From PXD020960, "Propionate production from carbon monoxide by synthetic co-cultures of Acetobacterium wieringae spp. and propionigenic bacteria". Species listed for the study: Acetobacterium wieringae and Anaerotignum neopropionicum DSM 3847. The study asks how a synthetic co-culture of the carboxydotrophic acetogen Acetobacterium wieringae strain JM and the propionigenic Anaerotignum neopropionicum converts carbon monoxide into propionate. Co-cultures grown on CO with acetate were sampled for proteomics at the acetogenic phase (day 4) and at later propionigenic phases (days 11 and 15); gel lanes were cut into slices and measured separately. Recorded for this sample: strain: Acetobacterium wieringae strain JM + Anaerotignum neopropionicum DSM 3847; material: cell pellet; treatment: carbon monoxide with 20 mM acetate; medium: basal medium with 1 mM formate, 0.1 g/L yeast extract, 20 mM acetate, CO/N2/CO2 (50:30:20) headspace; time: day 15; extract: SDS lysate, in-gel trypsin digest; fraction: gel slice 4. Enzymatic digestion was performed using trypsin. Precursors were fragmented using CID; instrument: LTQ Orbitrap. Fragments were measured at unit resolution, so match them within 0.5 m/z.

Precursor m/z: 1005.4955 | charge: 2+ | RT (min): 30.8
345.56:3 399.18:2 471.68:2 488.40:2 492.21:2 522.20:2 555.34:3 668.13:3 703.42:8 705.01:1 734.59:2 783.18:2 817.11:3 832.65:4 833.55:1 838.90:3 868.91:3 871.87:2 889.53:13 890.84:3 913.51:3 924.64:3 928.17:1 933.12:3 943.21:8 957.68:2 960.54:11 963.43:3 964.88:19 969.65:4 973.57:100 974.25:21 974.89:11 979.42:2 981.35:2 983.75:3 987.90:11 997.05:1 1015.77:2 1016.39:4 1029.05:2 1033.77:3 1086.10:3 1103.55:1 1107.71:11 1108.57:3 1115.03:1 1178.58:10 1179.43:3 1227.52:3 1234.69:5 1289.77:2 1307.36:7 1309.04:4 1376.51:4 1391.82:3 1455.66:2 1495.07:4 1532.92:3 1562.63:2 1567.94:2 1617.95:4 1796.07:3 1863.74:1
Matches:
1. TLNNLM[Oxidation]EAFAGESQANRK [secure, 99%]
Molecular formula: C83H136N26O30S; Monoisotopic mass: 2008.9636 Da; Error: +6.4 ppm; Share of listed intensity explained: 16%; Bonds covered: 5 of 17; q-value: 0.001; Precursor neutral mass: 2008.976 Da
Marked peaks: 399.18 -> y3-H2O | 488.40 -> y4 | 889.53 -> y8 | 960.54 -> y9 | 1103.55 -> b10-H2O | 1107.71 -> y10 | 1108.57 -> y10 M+1 | 1178.58 -> y11 or b11 | 1376.51 -> b13-H2O | 1796.07 -> y16